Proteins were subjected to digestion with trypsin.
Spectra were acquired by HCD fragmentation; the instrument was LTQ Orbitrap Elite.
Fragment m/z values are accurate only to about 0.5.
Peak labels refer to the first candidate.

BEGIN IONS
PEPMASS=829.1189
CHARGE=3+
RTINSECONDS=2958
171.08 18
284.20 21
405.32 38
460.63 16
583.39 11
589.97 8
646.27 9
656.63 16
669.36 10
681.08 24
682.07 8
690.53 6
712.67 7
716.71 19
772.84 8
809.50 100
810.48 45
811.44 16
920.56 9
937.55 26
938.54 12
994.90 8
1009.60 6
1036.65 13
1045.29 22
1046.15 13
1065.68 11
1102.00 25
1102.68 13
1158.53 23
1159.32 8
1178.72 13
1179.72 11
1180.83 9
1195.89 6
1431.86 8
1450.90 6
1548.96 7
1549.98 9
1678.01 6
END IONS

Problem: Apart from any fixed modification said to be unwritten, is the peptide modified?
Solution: No, none.

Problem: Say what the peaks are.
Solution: y5 = 583.39; y7 = 809.50; y7++ = 405.32; y8 = 937.55; y9 = 1036.65; y18++ = 994.90; y19++ = 1045.29; y20++ = 1102.00; y21++ = 1158.53; y21+++ = 772.84; b2 = 171.08; b3 = 284.20; b10 = 1065.68; b11 = 1178.72; b11++ = 589.97; b15 = 1548.96; y8-NH3 = 920.56; b13-H2O++ = 681.08; b14-H2O = 1431.86; b14-H2O++ = 716.71; y7 isotope = 810.48; y8 isotope = 938.54; b11 isotope = 1179.72

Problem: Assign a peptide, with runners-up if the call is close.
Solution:
1. AVIITDSDHIILSAVQPETVAHR, 0.99

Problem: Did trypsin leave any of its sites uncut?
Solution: No, none.